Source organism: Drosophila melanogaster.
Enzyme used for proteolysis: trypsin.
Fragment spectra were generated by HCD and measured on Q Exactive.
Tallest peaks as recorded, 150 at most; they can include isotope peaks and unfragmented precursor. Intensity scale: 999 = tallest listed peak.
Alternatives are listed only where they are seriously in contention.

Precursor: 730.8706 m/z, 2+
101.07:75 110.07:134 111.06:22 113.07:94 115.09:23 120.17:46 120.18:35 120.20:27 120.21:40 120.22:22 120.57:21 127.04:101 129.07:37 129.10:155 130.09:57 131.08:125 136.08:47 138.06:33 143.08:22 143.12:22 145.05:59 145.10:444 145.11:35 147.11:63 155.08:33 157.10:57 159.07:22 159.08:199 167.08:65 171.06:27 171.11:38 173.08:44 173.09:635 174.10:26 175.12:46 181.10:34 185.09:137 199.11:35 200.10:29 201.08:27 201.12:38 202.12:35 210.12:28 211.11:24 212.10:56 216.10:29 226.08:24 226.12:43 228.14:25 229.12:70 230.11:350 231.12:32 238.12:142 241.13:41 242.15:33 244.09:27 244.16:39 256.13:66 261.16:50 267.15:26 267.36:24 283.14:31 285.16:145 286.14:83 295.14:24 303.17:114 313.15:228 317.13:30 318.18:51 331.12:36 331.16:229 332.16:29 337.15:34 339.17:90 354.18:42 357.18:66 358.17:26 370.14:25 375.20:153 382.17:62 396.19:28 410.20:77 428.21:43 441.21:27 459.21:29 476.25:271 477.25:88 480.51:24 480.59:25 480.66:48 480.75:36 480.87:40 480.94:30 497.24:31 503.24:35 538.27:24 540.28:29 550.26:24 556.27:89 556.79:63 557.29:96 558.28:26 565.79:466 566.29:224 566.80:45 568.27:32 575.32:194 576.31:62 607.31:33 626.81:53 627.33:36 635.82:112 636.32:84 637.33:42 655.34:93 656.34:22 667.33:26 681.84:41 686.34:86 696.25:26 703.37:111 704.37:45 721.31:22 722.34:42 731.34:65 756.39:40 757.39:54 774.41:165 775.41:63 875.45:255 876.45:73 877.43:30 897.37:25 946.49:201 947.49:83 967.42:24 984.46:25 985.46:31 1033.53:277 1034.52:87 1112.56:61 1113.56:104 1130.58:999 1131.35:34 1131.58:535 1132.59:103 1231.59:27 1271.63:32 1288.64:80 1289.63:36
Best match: TAGTPSATAQVTGGNK
Conf.: confident, 99%
PTMs: none | Share of listed intensity explained: 74% | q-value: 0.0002 | From protein: Tryptophan--tRNA ligase, mitochondrial (TrpRS-m, Q9VVL8) | Location: 42-57 | Organism: Drosophila melanogaster | Observed mass: 1459.727 Da
Annotated peaks: 101.07: immonium Q, 129.07: AG internal, 129.10: y1-H2O, 130.09: y1-NH3, 131.08: GT-CO internal, 145.10: a2, 147.11: y1, 155.08: b2-H2O, 157.10: PS-CO internal, 159.08: GT internal, 167.08: PS-H2O internal, 171.11: TP-CO internal, 173.09: b2, 174.10: b2 M+1, 181.10: TP-H2O internal, 185.09: PS internal, 199.11: TP internal, 200.10: AQ internal, 201.12: VT internal, 202.12: a3, 212.10: b3-H2O, 216.10: TGG internal, 228.14: QV internal, 230.11: b3, 231.12: b3 M+1, 238.12: GTP-H2O internal, 256.13: GTP internal, 261.16: y2, 286.14: TPS internal, 303.17: a4, 313.15: b4-H2O, 318.18: y3, 331.16: b4, 332.16: b4 M+1, 357.18: TPSA internal, 358.17: y4-NH3, 375.20: y4, 410.20: b5-H2O, 428.21: b5, 459.21: y5-NH3, 476.25: y5, 477.25: y5 M+1, 497.24: b6-H2O, 556.27: PSATAQ internal, 556.79: y12-H2O^2, 565.79: y12^2, 566.29: y12^2 M+1, 566.80: y12^2 M+2, 568.27: b7-H2O, 575.32: y6, 607.31: y13-H2O^2, 635.82: y14-H2O^2, 636.32: y14-H2O^2 M+1, 686.34: y7-NH3, 703.37: y7, 704.37: y7 M+1, 774.41: y8, 775.41: y8 M+1, 875.45: y9, 876.45: y9 M+1, 946.49: y10, 947.49: y10 M+1, 1033.53: y11, 1112.56: y12-H2O, 1113.56: y12-NH3, 1130.58: y12, 1131.58: y12 M+1, 1132.59: y12 M+2, 1271.63: y14-NH3, 1288.64: y14, 1289.63: y14 M+1